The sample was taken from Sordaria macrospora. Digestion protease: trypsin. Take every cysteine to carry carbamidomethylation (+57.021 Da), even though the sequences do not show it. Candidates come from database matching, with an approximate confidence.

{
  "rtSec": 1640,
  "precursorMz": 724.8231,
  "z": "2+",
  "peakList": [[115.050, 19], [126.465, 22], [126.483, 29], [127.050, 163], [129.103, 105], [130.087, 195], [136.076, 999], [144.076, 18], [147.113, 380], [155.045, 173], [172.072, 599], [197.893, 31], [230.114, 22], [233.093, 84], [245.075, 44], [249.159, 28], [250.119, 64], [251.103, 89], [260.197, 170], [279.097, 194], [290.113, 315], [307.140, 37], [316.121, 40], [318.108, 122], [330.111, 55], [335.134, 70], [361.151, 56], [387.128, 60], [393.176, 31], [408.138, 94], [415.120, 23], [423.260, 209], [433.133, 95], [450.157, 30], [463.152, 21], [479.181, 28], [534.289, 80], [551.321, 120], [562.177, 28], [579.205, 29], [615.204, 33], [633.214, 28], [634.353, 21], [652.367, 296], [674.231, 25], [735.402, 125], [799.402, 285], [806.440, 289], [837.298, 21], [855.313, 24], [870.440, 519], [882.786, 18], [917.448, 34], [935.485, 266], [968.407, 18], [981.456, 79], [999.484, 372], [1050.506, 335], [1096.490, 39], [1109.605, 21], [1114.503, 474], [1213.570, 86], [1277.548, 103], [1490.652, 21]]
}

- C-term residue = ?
  It is lysine (K).

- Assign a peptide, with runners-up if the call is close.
  GNYDEAM[Oxidation]TQYIK
ID confidence: 99%

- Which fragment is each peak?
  {"y1-H2O": 129.103, "y1-NH3": 130.087, "imm Y": 136.076, "a2": 144.076, "y1": 147.113, "b2-NH3": 155.045, "b2": 172.072, "internal TQ": 230.114, "internal DE": 245.075, "internal YD-CO": 251.103, "y2": 260.197, "internal YD": 279.097, "a3": 307.140, "b3-NH3": 318.108, "b3": 335.134, "internal TQY": 393.176, "internal YDE": 408.138, "y3": 423.260, "b4-NH3": 433.133, "b4": 450.157, "internal DEAM[Oxidation]": 463.152, "internal YDEA": 479.181, "y4-NH3": 534.289, "y4": 551.321, "b5-NH3": 562.177, "b5": 579.205, "b6-NH3": 633.214, "y5-H2O": 634.353, "y5": 652.367, "y6-CH4SO": 735.402, "y6": 799.402, "y7-CH4SO": 806.440, "y7": 870.440, "y8-CH4SO": 935.485, "y8": 999.484, "y9-CH4SO": 1050.506, "y9-H2O": 1096.490, "y9": 1114.503, "y10-CH4SO": 1213.570}

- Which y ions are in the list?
  y1, y2, y3, y4, y5, y6, y7, y8 and y9.

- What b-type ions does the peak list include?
  b2, b3, b4 and b5.